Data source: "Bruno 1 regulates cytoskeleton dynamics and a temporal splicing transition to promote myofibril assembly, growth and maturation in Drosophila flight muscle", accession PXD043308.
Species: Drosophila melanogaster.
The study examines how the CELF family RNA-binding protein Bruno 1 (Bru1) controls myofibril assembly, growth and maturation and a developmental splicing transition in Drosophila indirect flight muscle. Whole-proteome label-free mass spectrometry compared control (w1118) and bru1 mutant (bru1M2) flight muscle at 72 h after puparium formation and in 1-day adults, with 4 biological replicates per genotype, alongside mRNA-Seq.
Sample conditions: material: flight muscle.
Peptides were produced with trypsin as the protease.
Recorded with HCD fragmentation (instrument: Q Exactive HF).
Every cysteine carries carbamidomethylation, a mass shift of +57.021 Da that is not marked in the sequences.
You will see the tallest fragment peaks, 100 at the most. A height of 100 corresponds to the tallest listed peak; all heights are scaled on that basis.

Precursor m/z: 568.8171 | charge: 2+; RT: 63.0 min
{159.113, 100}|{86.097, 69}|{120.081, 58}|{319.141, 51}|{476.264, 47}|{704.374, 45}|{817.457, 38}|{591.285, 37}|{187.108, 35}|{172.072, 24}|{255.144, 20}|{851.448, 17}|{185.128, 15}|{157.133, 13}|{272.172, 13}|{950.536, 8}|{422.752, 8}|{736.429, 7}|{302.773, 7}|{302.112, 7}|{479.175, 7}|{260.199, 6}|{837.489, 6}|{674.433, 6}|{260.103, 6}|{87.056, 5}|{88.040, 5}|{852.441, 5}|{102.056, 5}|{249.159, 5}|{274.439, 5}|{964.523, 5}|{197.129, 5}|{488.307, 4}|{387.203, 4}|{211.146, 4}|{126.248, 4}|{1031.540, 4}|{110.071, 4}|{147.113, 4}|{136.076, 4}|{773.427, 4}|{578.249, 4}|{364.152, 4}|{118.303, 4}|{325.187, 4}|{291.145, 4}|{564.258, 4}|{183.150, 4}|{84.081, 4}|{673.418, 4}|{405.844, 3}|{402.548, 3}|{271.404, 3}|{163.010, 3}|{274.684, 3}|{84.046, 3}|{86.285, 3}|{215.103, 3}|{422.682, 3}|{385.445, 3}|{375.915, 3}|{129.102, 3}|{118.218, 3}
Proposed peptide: SVVDTFDILK
Posterior probability: 90%
Alternative assignments: none
Mods: none
Calculated monoisotopic mass: 1135.6125 Da
Error: +6.3 ppm
Bond coverage: 6 of 9
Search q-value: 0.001
Fragment ions: {"147.113": "y1", "260.199": "y2", "488.307": "y4", "736.429": "y6", "851.448": "y7", "950.536": "y8", "187.108": "b2", "129.102": "y1-H2O", "159.113": "a2", "364.152": "internal DTF", "479.175": "internal DTFD", "84.081": "immonium K-NH3", "86.097": "immonium L/I", "88.040": "immonium D", "120.081": "immonium F"}